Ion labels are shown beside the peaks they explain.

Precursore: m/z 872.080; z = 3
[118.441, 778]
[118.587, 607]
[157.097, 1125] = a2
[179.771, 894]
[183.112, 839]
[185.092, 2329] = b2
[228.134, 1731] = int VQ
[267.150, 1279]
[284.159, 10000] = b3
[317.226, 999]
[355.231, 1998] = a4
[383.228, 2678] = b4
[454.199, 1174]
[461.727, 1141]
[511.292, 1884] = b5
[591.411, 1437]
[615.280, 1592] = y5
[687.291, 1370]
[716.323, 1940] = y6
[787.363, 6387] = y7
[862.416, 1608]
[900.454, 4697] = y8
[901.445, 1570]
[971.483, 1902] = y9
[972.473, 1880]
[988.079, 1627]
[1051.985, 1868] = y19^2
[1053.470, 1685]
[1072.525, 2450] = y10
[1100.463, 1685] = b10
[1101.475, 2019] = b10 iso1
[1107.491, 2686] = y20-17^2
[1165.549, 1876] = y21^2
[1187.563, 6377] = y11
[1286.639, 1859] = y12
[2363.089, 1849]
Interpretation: SPVVQSDEEEVQVDTALATSHTDR picked at isotope +1 [90%]
Modifications: none
Source protein: Dysbindin (DTNBP1, Q96EV8)
Taxon: Homo sapiens
Measured neutral mass: 2613.218 Da (M+1 peak)
Order not fixed by the main ion series: S1-P2, S6-E10, V11-Q12, S20-R24

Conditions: Taxon: Homo sapiens. The fragments were produced by HCD.